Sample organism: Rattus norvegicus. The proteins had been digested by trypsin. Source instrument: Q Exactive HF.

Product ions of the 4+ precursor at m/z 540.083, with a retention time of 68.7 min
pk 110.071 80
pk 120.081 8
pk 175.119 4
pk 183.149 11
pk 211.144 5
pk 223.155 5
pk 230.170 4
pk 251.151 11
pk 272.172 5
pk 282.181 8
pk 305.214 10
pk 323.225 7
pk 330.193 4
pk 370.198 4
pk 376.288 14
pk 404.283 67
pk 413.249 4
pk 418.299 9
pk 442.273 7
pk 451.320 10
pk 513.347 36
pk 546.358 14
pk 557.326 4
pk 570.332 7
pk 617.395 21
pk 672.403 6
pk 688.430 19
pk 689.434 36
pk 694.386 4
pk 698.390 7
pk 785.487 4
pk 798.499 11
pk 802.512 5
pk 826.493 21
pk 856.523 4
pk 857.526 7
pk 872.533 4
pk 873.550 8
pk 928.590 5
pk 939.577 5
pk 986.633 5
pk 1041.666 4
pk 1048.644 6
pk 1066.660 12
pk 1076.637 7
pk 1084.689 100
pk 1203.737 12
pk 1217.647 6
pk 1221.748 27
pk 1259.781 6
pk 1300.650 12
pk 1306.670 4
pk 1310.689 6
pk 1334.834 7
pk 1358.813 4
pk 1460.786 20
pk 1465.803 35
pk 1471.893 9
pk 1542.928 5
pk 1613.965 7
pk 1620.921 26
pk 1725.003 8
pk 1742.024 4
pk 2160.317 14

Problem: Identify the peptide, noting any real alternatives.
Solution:
  (+304.21)-LQAAHLHPIAIFIRPR - very high, 99%

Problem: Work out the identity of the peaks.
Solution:
* 175.119 = y1
* 272.172 = y2
* 418.299 = b1
* 546.358 = b2
* 617.395 = b3
* 688.430 = b4
* 413.249 = b5++
* 856.523 = b13-H2O++
* 282.181 = PIA internal
* 110.071 = imm. H
* 120.081 = imm. F
* 305.214 = whole tag

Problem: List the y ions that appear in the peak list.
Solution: y1 and y2.

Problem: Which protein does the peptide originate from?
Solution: Disks large homolog 4 (Dlg4, P31016), residues 638 to 653; the same sequence is also encoded elsewhere (other genes: 1).